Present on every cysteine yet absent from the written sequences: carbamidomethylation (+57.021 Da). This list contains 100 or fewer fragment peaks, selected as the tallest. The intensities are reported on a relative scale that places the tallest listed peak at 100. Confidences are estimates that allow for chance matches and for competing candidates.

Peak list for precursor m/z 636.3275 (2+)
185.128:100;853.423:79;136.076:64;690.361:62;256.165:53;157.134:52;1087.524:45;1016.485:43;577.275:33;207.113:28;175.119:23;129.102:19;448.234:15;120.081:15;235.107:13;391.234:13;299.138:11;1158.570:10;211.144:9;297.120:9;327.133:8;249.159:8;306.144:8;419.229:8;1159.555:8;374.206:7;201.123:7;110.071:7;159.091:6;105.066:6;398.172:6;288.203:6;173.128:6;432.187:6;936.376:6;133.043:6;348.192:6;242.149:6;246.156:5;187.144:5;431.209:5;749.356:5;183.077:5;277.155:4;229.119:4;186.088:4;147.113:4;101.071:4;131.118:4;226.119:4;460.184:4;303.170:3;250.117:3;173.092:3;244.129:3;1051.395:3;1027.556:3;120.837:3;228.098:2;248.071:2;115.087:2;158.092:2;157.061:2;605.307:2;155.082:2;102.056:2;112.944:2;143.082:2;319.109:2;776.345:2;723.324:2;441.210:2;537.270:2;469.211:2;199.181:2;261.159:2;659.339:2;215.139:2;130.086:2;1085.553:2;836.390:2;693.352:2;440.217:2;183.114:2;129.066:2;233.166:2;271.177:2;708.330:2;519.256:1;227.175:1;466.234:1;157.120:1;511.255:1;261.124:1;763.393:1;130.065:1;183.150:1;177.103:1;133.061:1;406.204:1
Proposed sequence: LAAYYIECIR - 0.99
PTMs: only the fixed ones; Elemental formula: C58H90N14O16S; Error: +1.9 ppm; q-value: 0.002; Source protein: Fatty acid synthase (FASN, A0ABI7YDG3); Residues: 2441-2450
Fragment assignments: E immonium 102.056, internal AA-28 115.087, C(cam) immonium 133.043, Y immonium 136.076, internal AA 143.082, a2 157.134, y1-17 158.092, y1 175.119, b2 185.128, internal AY-28 207.113, internal AY 235.107, internal YI-28 249.159, b3 256.165, y2-17 271.177, internal YI 277.155, y2 288.203, internal YY-28 299.138, internal AAY 306.144, internal YY 327.133, a4 391.234, internal AYY 398.172, b4 419.229, y3-17 431.209, internal YYI 440.217, y3 448.234, internal AAYY 469.211, internal AYYI 511.255, y4 577.275, y5 690.361, y6-17 836.390, y6 853.423, y7 1016.485, y8 1087.524, y9 1158.570

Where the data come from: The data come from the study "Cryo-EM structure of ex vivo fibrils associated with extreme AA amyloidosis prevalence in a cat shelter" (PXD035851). The biological source of the sample is Felis catus. Experimental condition: strain: domestic short hair; material: kidney; health: AA amyloidosis with renal failure; setting: animal shelter. Proteolysis: trypsin. Instrument and fragmentation method: Q Exactive, HCD.